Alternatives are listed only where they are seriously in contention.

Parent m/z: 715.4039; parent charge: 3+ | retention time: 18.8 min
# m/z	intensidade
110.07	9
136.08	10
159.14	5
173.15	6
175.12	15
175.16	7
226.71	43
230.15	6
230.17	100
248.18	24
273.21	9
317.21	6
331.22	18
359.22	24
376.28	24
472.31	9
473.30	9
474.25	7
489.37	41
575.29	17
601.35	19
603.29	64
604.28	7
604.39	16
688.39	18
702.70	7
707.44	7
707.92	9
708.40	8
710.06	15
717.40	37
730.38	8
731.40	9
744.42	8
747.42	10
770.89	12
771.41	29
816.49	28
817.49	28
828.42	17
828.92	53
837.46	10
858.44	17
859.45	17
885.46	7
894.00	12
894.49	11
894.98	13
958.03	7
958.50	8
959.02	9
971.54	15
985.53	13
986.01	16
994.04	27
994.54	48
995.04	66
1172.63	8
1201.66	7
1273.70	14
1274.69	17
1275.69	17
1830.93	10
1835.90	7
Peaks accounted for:
376.28 → y1
489.37 → y2
604.39 → y3
816.49 → y5
707.92 → y10(2+)
359.22 → b1
472.31 → b2
601.35 → b3
730.38 → b4
858.44 → b5
971.54 → b6
1172.63 → b8
770.89 → b11(2+)
828.42 → b12(2+)
331.22 → a1
230.17 → whole tag
817.49 → y5+i
859.45 → b5+i
Matches:
- (+229.16)-EIEEQLNSRPDDLK(+229.16) - 0.99
Mods: a TMT 6/10/11-plex tag on the N-terminus and a TMT 6/10/11-plex tag on K14 | Molecular formula: C86[13C]8H156N22[15N]2O32 | Share of listed intensity explained: 35% | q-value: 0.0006

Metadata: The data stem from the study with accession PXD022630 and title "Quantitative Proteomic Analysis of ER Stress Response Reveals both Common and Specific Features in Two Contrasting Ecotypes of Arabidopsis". Sample origin: Arabidopsis thaliana. The sample: material: whole seedlings. Proteins were digested with trypsin. Acquisition: HCD on Q Exactive.